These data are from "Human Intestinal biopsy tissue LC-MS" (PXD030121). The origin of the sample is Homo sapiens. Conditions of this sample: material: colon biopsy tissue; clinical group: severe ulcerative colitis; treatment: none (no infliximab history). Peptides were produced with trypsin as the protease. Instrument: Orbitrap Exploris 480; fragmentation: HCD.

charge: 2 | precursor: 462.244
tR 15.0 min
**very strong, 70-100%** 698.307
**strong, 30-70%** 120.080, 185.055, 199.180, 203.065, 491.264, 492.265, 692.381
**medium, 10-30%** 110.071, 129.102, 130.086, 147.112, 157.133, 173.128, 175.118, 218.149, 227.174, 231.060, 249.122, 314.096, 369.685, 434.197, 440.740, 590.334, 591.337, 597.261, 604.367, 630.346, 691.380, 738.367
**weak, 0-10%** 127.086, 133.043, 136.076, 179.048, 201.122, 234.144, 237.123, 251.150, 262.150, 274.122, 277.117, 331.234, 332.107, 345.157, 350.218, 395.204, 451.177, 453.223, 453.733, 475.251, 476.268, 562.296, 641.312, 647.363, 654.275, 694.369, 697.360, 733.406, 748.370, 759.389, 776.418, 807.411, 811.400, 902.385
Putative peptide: FEK(+43.01)ELSK, 75%
Measured neutral mass: 922.473 Da
Ion assignments:
120.08: F immonium
129.10: y1-H2O
130.09: y1-NH3
147.11: y1
234.14: y2
249.12: a2
277.12: b2
453.73: p-NH3²⁺
476.27: y4
630.35: y5-NH3
647.36: y5
759.39: y6-NH3
776.42: y6